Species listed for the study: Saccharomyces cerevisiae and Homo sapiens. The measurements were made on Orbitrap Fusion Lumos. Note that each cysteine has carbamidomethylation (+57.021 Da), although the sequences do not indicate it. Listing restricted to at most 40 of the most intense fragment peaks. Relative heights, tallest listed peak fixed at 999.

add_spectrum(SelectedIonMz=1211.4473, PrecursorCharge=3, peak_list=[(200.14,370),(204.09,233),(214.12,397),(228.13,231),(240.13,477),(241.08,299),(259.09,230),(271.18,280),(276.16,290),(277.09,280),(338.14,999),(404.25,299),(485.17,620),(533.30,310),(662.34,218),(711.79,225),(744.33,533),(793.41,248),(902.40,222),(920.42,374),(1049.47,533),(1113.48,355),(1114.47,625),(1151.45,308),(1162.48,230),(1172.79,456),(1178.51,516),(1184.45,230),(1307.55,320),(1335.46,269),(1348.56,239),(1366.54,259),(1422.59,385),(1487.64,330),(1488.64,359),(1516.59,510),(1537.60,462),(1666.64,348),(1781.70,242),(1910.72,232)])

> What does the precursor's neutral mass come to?
(m/z − 1.00728) × 3 = 3631.320 Da.

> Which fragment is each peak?
- int(EE-H2O), 241.08
- int(EE), 259.09
- y2, 276.16
- int(EM(ox)), 277.09
- b3-H2O, 338.14
- y3, 404.25
- b4-H2O, 485.17
- y4, 533.30
- y5, 662.34
- y11++, 711.79
- y7-H2O, 902.40
- y7, 920.42
- y8, 1049.47
- b10-NH3, 1151.45
- y9, 1178.51
- y10, 1307.55
- b12-H3PO4, 1366.54
- y11, 1422.59
- y25-H3PO4++, 1516.59
- y12, 1537.60
- y13, 1666.64
- y14, 1781.70
- y15, 1910.72

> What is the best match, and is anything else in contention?
EPEM(ox)PGPREES(ph)EEEEDEDDEEEEEEEKEK
Conf.: 0.98

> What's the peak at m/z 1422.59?
The identity of the m/z 1422.59 peak is y11: the last 11 residues (DEEEEEEEKEK), charge 1+.

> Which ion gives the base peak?
m/z 338.14 is due to b3-H2O, that is, the first 3 residues (EPE), charge 1+ after loss of water.

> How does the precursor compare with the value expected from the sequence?
From the calculated m/z, 1211.4473, an error of 0.0 ppm follows.

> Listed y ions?
y2, y3, y4, y5, y7, y8, y9, y10, y11, y12, y13, y14 and y15.